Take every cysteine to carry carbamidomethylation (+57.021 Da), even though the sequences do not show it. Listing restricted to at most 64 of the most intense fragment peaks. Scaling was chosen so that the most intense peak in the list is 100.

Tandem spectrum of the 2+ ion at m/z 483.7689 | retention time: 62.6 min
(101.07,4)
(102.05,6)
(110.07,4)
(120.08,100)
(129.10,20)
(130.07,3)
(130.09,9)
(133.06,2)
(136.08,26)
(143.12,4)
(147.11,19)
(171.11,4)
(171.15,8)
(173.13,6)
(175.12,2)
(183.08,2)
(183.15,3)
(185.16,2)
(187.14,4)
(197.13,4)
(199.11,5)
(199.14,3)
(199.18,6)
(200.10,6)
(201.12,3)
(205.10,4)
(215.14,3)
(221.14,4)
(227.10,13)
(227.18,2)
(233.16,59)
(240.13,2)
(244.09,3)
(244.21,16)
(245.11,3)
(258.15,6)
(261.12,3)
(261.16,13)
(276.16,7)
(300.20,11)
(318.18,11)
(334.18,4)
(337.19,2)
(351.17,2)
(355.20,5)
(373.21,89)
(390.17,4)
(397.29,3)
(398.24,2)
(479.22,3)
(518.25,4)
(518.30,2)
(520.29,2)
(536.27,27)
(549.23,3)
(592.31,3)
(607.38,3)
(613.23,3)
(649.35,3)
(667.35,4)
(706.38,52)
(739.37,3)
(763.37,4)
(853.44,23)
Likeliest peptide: LFGIYPEK
How sure: secure
Modifications: none; Chemical formula: C48H71N9O12; Monoisotopic mass: 965.5222 Da; Cleavages seen: 7 of 7; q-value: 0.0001; Source protein: dihydropyrimidinase (EHI_024420, C4M0I4); Location: 370-377; Precursor neutral mass: 965.523 Da; Residues the ladder does not order: none
Peak assignments: 102.05 E immonium, 120.08 F immonium, 129.10 y1-H2O, 130.09 y1-NH3, 136.08 Y immonium, 143.12 internal GI-CO, 147.11 y1, 171.11 internal GI, 199.11 internal PE-CO, 205.10 internal FG, 227.10 internal PE, 233.16 a2, 258.15 y2-H2O, 261.12 internal YP, 261.16 b2, 276.16 y2, 318.18 b3, 334.18 internal GIY, 355.20 y3-H2O, 373.21 y3, 390.17 internal YPE, 536.27 y4, 649.35 y5, 706.38 y6, 853.44 y7

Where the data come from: The specimen is from Entamoeba histolytica HM-1:IMSS. Sample details: strain: HM-1:IMSS; material: trophozoites; genotype: HA-EhRacM overexpression; treatment: DSP crosslinking; medium: BIS medium; extract: anti-HA co-immunoprecipitation eluate. Protein cleavage by trypsin. The mass spectrometer was Orbitrap Fusion Lumos.